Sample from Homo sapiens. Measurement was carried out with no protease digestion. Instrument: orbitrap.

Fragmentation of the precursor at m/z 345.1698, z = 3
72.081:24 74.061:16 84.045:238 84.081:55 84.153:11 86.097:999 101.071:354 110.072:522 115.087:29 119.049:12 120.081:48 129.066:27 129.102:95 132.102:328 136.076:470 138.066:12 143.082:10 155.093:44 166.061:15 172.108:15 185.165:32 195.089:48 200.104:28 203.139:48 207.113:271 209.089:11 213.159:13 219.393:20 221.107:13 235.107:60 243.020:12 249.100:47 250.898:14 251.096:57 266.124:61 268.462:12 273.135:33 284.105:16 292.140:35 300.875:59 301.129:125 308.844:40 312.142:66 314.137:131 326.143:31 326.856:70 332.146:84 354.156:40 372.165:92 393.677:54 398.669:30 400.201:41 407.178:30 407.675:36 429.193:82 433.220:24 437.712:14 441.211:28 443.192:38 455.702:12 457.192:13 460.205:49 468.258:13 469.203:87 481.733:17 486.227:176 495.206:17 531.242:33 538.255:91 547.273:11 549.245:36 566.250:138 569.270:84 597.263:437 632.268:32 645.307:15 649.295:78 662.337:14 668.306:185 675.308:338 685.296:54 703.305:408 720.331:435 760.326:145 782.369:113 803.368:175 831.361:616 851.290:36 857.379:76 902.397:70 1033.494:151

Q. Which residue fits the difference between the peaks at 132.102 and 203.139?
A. The gap equals 71.037 and corresponds to alanine (A), which has a residue mass of 71.037.

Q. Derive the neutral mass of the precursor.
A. By the relation M = (m/z − 1.00728) × 3, M is 1032.488 Da.

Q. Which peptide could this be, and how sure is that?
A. AYHGHHQAL - confident

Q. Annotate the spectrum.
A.
  84.045 imm Q-NH3
  86.097 imm L/I
  101.071 imm Q
  110.072 imm H
  132.102 y1
  136.076 imm Y
  172.108 int. QA-CO
  195.089 int. HG
  200.104 int. QA
  203.139 y2
  207.113 a2
  235.107 b2
  266.124 int. HQ
  273.135 int. YH-CO
  301.129 int. YH
  332.146 int. HGH
  354.156 b3-H2O
  372.165 b3
  400.201 y7++
  407.178 b7-H2O++
  407.675 b7-NH3++
  429.193 b4
  443.192 b8-NH3++
  460.205 int. GHHQ
  468.258 y4
  469.203 int. HGHH
  481.733 y8++
  495.206 int. YHGH
  538.255 a5
  566.250 b5
  645.307 y6-NH3
  662.337 y6
  675.308 a6
  685.296 b6-H2O
  703.305 b6
  782.369 y7-NH3
  803.368 a7
  831.361 b7
  902.397 b8
  1033.494 prec

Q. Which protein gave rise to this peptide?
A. Serine/threonine-protein phosphatase 6 regulatory ankyrin repeat subunit A (ANKRD28, O15084), residues 558 to 566.

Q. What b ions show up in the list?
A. b2, b3, b4, b5, b6, b7 and b8.